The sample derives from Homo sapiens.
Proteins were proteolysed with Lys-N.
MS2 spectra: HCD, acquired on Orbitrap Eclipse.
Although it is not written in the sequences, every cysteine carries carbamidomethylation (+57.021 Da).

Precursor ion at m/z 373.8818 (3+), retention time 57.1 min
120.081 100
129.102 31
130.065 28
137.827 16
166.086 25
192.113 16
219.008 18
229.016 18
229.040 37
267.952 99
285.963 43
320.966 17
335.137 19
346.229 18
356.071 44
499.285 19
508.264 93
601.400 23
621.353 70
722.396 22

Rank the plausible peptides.
KPATTIRWF, 99%

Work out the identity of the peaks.
mz,ion
166.086,y1
508.264,y3
621.353,y4
722.396,y5
499.285,b5
120.081,immonium F

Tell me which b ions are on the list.
b5.